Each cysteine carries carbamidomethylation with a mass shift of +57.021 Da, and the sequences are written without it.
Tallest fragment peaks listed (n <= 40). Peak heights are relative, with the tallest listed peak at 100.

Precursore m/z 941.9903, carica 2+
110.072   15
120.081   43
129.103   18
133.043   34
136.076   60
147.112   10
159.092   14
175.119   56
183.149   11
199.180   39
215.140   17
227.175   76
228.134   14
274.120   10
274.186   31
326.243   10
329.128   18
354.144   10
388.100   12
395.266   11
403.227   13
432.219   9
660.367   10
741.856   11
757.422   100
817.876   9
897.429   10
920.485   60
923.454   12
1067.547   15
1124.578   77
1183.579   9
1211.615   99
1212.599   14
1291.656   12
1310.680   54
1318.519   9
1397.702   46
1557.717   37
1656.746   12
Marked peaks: 175.119 -> y(1), 274.186 -> y(2), 403.227 -> y(3), 660.367 -> y(6), 757.422 -> y(7), 920.485 -> y(8), 1067.547 -> y(9), 1124.578 -> y(10), 1211.615 -> y(11), 1310.680 -> y(12), 1397.702 -> y(13), 1557.717 -> y(14), 227.175 -> b(2), 326.243 -> b(3), 199.180 -> a(2), 120.081 -> imm(F), 133.043 -> imm(C(cam)), 136.076 -> imm(Y)
Putative peptide: LLVCSVSGFYPGSIEVR (secure)
Modified residues: only the fixed ones | Molecular formula: C85H135N21O25S | Calculated mass: 1881.9659 Da | Precursor mass error: +0.1 ppm | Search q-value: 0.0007 | Residues whose order the peaks leave open: G12-I14

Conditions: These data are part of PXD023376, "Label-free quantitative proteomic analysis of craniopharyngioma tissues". Species sampled: Homo sapiens. Recorded for this sample: material: tumor tissue; clinical group: papillary craniopharyngioma. Protease: trypsin. The spectra come from Q Exactive Plus, and fragmentation was by HCD.